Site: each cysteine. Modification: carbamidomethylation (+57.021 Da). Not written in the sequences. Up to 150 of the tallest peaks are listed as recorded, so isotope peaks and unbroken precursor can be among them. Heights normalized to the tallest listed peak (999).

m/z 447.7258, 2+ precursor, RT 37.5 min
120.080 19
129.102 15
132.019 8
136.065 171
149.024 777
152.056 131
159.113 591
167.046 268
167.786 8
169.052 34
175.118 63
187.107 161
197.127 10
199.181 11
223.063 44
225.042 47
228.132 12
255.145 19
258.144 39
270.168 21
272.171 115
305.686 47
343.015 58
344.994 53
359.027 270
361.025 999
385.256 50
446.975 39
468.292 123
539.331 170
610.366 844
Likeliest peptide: SVAAT(+79.97)IPR (almost certain)
Mods: phosphorylation on T5
Calculated mass: 893.4372 Da
Matched intensity: 43%
Backbone bonds with an ion: 5 of 7
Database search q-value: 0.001
Order taken from the database: S1-V2, A4-T5
Annotation: a_2+ = 159.113, y_1+ = 175.118, b_2+ = 187.107, y_2-NH3+ = 255.145, b_3+ = 258.144, y_5-H3PO4++ = 270.168, y_2+ = 272.171, y_6-H3PO4++ = 305.686, y_3+ = 385.256, y_4-H3PO4+ = 468.292, y_5-H3PO4+ = 539.331, y_6-H3PO4+ = 610.366

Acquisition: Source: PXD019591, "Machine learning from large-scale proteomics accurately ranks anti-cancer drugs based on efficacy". Sample: Homo sapiens. The sample: material: cancer cell line. Enzyme used for proteolysis: trypsin. Instrument = Q Exactive Plus.